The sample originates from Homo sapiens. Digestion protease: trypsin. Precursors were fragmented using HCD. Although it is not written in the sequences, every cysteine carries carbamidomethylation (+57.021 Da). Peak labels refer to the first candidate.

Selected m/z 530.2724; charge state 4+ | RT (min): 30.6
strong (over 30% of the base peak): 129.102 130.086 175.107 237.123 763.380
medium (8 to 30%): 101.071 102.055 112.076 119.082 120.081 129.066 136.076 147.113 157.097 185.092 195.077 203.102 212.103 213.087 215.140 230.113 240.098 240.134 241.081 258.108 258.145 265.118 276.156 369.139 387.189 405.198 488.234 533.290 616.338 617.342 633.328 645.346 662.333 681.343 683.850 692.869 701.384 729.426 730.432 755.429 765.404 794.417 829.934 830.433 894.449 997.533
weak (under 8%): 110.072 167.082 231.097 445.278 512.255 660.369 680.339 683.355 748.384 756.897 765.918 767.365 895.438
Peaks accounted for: 147.113 [y1], 276.156 [y2], 405.198 [y3], 533.290 [y4], 662.333 [y5], 763.380 [y6], 701.384 [y11²⁺], 765.404 [y12²⁺], 829.934 [y13²⁺], 894.449 [y14²⁺], 203.102 [b2], 129.102 [y1-H2O], 130.086 [y1-NH3], 258.145 [y2-H2O], 387.189 [y3-H2O], 692.869 [y11-NH3²⁺], 756.897 [y12-NH3²⁺], 185.092 [b2-H2O], 175.107 [a2], 488.234 [TEKE internal], 101.071 [imm Q], 102.055 [imm E], 830.433 [y13²⁺ 13C]
Likeliest peptide: TTQEEQLRQQITEKEEK (very high, 99%)
Modified residues: none; Formula: C87H148N26O35; Mass error: +0.2 ppm; Share of listed intensity explained: 51%; Protein: Nucleoprotein TPR (TPR, P12270); Position in protein: 1536-1552; Residues the ladder does not order: L7-I11